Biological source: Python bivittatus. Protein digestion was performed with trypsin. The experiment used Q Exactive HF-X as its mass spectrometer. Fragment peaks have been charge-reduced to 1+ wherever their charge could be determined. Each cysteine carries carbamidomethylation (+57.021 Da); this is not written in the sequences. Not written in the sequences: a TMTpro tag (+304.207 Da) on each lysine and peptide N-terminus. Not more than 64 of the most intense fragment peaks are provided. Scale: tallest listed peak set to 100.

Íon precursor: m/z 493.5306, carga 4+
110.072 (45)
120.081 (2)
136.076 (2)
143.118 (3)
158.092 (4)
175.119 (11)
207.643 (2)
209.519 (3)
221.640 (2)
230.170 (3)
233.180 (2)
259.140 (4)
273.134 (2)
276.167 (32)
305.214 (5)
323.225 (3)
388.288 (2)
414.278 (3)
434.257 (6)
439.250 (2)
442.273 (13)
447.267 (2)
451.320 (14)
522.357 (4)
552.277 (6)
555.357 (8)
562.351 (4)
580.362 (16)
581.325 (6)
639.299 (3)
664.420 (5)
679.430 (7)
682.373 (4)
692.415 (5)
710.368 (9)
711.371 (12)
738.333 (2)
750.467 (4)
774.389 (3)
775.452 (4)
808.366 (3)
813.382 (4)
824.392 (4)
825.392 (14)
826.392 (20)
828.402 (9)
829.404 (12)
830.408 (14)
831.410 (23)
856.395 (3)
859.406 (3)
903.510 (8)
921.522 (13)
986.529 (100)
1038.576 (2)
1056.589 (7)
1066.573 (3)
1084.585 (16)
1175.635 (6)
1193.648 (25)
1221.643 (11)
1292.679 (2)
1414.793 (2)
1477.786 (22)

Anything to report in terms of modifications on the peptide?
The answer is no.

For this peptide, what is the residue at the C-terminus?
K (lysine).

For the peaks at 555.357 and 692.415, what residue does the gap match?
The gap amounts to 137.058; the matching residue is histidine (H) at residue mass 137.059.

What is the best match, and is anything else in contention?
1) HLHTQYHAVEK (99%)

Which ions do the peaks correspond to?
immonium H (110.072), a7 (1193.648), b6 (1084.585), y2 (580.362), y1 (451.320), b1 (442.273), b5 (921.522), b7 (1221.643), b2 (555.357), b5-H2O (903.510), a6 (1056.589), y3 (679.430), b3 (692.415), intact tag (305.214), a3 (664.420), y4 (750.467), y2-H2O (562.351), b4-H2O (775.452), a1 (414.278), b6-H2O (1066.573), immonium Y (136.076), b8 (1292.679), b1^2 (221.640)